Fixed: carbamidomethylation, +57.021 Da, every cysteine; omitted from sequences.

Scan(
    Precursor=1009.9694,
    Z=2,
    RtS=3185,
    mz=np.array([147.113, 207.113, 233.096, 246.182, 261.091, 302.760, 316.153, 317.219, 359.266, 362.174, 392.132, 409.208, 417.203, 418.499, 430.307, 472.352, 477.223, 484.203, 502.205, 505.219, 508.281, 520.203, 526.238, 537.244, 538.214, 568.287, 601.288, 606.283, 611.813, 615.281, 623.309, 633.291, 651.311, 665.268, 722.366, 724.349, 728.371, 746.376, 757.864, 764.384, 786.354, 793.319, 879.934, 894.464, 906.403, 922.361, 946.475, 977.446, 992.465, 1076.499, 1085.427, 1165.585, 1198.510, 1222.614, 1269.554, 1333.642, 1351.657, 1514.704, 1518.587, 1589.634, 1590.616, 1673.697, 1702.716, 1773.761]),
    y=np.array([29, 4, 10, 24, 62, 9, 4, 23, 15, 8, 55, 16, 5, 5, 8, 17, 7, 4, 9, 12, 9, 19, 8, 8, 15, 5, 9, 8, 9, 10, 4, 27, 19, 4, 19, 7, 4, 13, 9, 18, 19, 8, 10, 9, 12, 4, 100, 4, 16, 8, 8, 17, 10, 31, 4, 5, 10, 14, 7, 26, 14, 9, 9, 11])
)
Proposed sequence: MEMLYEGPHDDEAAIAVK
How sure: secure, 99%
Runners-up: none found
Calculated mass: 2017.9125 Da
Cleavages seen: 11 of 17
From protein: Eukaryotic translation elongation factor 2 (eEF2, P13060)
Protein positions: 355-372
Organism: Drosophila melanogaster
Neutral mass: 2017.924 Da
Residues whose order the peaks leave open: M1-E2, P8-A13
Peak annotations:
b2: 261.091
b3: 392.132
y12: 1222.614
y1: 147.113
b14: 1589.634
y2: 246.182
y3: 317.219
y11: 1165.585
y14: 1514.704
b4: 505.219
b16: 1773.761
a2: 233.096
y13: 1351.657
y16^2+: 879.934
y14^2+: 757.864
y12^2+: 611.813
b15: 1702.716
y4: 430.307
internal EMLY: 537.244
b13: 1518.587
a4: 477.223
y13-H2O: 1333.642

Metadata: Sample species: Drosophila melanogaster. The study examines how the CELF family RNA-binding protein Bruno 1 (Bru1) controls myofibril assembly, growth and maturation and a developmental splicing transition in Drosophila indirect flight muscle. Whole-proteome label-free mass spectrometry compared control (w1118) and bru1 mutant (bru1M2) flight muscle at 72 h after puparium formation and in 1-day adults, with 4 biological replicates per genotype, alongside mRNA-Seq. Recorded for this sample: material: flight muscle. Digested with trypsin. The fragmentation method was HCD, and the measurements were made on Q Exactive HF.